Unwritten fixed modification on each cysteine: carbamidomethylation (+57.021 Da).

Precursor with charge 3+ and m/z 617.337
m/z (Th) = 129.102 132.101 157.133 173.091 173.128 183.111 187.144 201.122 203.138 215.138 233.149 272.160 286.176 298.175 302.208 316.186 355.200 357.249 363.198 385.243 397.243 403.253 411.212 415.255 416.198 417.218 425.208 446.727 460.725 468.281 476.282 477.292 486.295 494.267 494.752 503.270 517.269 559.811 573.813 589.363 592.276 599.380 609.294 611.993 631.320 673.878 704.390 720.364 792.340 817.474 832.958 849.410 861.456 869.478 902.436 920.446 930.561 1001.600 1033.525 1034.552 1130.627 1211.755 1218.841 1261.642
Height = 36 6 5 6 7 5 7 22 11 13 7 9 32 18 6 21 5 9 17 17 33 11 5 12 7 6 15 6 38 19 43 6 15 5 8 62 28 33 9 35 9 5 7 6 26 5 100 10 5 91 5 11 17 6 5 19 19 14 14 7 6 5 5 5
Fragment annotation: y3 +TSR at 363.198 | y4 +I at 476.282 | y5 +I at 589.363 | y6 +D at 704.390 | y7 +L at 817.474 | y8 +I at 930.561 | y9 +A at 1001.600 | y10 +E at 1130.627 | y15++ at 832.958 | y16++ +G at 861.456 | b6 at 592.276 | b7 +K at 720.364 | b8 +E at 849.410 | b8++ at 425.208 | b9 +A at 920.446 | b9++ at 460.725 | b10 +I at 1033.525 | b10++ at 517.269 | b11++ +L at 573.813 | b12 +D at 1261.642 | b12++ at 631.320 | b8-H2O++ at 416.198 | b9-H2O at 902.436 | internal IT-CO at 187.144 | internal IT at 215.138 | internal IITS at 415.255
Ranked matches:
#1 KGFGSDKEAILDIITSR - 99%
Modifications: none | Molecular formula: C81H136N22O27 | Monoisotopic mass: 1848.9945 Da | Intensity explained: 54% | Backbone bonds with an ion: 11 of 16 | Species: Homo sapiens | Precursor neutral mass: 1848.989 Da | Residues whose order the peaks leave open: F3-D6, T15-R17

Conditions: Origin (species): Homo sapiens. Method used for fragmentation: HCD.